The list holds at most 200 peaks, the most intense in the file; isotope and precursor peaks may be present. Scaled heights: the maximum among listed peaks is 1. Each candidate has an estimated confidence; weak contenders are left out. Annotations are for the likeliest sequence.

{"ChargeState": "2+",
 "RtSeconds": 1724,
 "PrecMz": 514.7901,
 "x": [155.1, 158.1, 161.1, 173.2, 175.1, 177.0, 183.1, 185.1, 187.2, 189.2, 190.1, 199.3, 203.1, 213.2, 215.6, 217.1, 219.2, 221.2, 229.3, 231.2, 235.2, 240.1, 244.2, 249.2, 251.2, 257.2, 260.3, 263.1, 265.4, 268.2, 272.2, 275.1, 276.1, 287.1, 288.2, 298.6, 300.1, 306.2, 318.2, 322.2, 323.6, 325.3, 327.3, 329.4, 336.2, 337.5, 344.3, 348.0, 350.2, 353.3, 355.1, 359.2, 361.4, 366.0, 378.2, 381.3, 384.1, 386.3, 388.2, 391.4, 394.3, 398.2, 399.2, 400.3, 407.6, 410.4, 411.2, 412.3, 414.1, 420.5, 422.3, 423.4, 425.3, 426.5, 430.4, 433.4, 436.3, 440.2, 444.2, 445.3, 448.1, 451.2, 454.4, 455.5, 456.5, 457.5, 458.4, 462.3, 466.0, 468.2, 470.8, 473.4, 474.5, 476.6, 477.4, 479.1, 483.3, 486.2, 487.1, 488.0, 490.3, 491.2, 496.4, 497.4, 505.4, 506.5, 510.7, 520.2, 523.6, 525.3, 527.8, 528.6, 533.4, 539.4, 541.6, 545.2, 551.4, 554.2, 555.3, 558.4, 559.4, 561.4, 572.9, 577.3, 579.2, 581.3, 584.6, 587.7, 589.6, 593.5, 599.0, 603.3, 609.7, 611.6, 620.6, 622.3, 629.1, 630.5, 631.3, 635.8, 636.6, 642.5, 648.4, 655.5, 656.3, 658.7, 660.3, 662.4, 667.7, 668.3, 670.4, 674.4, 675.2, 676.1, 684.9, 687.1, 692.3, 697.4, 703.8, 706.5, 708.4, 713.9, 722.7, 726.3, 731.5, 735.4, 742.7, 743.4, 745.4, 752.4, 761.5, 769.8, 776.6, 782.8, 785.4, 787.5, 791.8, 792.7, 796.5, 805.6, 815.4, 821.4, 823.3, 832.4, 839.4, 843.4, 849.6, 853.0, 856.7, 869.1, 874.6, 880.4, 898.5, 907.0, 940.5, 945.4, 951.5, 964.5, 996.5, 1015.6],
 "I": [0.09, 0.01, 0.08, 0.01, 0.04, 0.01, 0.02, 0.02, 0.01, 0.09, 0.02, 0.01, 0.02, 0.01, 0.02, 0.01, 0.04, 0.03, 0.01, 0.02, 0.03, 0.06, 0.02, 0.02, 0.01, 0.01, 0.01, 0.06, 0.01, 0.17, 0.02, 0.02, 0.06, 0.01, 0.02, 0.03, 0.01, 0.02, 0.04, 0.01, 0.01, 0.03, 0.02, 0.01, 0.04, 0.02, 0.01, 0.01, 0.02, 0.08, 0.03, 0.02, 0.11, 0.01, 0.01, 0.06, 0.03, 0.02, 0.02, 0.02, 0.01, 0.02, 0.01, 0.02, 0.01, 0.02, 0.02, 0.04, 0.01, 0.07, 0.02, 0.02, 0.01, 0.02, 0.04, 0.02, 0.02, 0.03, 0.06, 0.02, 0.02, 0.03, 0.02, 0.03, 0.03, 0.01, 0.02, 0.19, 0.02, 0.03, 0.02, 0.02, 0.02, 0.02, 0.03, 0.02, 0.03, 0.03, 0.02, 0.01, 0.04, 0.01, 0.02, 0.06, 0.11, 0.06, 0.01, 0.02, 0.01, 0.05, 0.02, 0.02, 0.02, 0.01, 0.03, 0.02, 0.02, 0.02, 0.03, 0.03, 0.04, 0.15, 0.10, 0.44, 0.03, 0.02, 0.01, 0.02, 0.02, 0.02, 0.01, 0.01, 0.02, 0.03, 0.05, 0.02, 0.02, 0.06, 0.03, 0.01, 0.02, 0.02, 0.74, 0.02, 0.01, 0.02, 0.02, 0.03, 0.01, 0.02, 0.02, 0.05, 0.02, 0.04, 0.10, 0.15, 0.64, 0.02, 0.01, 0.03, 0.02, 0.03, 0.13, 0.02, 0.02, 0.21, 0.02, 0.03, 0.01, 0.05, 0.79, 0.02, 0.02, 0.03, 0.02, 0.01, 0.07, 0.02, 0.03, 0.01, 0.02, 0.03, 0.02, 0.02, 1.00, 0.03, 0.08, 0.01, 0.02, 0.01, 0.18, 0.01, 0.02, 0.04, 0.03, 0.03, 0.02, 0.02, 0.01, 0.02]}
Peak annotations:
175.1	y1 +R
276.1	y2 +T
462.3	y4 +GE
561.4	y5 +V
648.4	y6 +S
761.5	y7 +L
874.6	y8 +I
155.1	b2 +GP
268.2	b3 +I
381.3	b4 +L
444.2	y4-H2O
743.4	y7-H2O
735.4	b8-H2O
353.3	a4
Top hit: GPILSVGETR
Conf.: 0.99
Modified residues: none; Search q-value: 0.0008; Order taken from the database: G1-P2, G7-E8

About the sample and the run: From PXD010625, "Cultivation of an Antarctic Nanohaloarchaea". Conditions of this sample: run type: fraction series; organism: Candidatus Nanohaloarchaeum antarcticus with Halorubrum lacusprofundi (enrichment co-culture); material: cells (whole cell protein extract); extract: SDS-PAGE gel slice, in-gel trypsin digest; fraction: gel slice 95-175 kDa. Digestion: trypsin. The instrument was Orbitrap Fusion Lumos. MS2 resolution: low (0.5 m/z tolerance).